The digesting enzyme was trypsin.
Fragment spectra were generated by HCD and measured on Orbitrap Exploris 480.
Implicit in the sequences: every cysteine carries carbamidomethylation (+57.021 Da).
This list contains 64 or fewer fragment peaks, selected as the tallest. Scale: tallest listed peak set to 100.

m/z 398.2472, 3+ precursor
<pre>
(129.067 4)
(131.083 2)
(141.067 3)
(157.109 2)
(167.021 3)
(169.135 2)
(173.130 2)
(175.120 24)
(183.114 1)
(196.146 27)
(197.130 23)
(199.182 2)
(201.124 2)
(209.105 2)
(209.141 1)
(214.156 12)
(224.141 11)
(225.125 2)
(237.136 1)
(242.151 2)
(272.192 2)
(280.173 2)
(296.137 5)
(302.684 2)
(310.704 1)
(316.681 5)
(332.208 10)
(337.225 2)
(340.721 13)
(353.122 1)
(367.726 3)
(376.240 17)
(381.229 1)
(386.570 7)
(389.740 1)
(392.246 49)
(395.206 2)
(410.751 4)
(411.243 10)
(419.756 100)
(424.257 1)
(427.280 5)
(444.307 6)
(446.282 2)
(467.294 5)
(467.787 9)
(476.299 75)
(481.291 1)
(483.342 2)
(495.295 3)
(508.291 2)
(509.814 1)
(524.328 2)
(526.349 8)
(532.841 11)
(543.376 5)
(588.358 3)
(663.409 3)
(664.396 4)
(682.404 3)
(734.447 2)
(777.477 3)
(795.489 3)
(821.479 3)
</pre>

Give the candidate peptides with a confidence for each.
QLISAHVLRR, 99%

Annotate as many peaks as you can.
157.11,y1-H2O
173.13,internal IS-CO
175.12,y1
183.11,internal IS-H2O
201.12,internal IS
209.11,internal AH
209.14,internal HV-CO
214.16,a2
224.14,b2-H2O
225.13,b2-NH3
237.14,internal HV
242.15,b2
272.19,y4^2
280.17,y7^3
296.14,internal SAH
316.68,b6-H2O^2
332.21,y5-NH3^2
337.23,b3-H2O
340.72,y5^2
367.73,y6-NH3^2
376.24,y6^2
392.25,p-H2O^3
395.21,internal SAHV
410.75,y7-H2O^2
411.24,y7-NH3^2
419.76,y7^2
424.26,b4-H2O
427.28,y3-NH3
444.31,y3
467.29,y8-H2O^2
467.79,y8-NH3^2
476.30,y8^2
495.30,b5-H2O
509.81,b9^2
524.33,y9-NH3^2
526.35,y4-NH3
532.84,y9^2
543.38,y4
663.41,y5-NH3
734.45,y6-NH3
821.48,y7-NH3